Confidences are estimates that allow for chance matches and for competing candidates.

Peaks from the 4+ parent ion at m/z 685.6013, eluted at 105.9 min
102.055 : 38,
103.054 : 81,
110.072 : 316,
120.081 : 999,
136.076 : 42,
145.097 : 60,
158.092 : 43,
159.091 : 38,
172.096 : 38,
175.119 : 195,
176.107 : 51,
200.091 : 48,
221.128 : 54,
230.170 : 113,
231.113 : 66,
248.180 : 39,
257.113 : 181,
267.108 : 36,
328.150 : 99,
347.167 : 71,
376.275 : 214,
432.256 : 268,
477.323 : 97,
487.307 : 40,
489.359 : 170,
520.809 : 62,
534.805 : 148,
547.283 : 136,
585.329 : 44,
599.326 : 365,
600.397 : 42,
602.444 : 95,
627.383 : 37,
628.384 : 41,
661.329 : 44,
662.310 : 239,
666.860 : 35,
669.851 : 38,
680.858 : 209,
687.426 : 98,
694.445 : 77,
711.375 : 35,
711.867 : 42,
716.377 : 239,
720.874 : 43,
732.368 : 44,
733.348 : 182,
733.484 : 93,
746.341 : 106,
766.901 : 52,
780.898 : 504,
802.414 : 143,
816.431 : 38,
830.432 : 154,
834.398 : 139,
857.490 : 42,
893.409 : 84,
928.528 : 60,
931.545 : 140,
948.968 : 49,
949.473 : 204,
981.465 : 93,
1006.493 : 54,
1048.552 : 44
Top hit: [TMT6plex]-SLGISPFHEYAEVVFTAN[Deamidated]DSGLR, confident, 98%
PTMs: a TMT 6/10/11-plex tag on the N-terminus and deamidation on N18
Formula: C121[13C]4H188N29[15N]O39
Mass error: +0.2 ppm
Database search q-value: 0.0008
Taxon: Canis lupus
Measured neutral mass: 2738.376 Da
Ion assignments:
  102.055 Imm-E
  110.072 Imm-H
  120.081 Imm-F
  136.076 Imm-Y
  158.092 y1-NH3
  175.119 y1
  230.170 tag ion
  267.108 HE internal
  432.256 y4
  487.307 b3
  534.805 b8++
  547.283 y5
  599.326 b9++
  600.397 b4
  662.310 y6
  680.858 b10++
  687.426 b5
  716.377 b11++
  733.348 y7
  780.898 b12++
  830.432 b13++
  834.398 y8
  931.545 b7
  981.465 y9

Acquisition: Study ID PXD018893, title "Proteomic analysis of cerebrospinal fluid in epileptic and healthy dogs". The sample comes from Canis lupus familiaris. CSF proteins (35 µg) reduced, alkylated, acetone-precipitated, trypsin-digested, TMT sixplex labelled with pooled internal standard; nanoLC on 50 cm PepMap C18, 120 min gradient, Q Exactive Plus positive mode DDA Top8 with HCD. Proteolysis was carried out with trypsin. The spectra were recorded on Q Exactive Plus.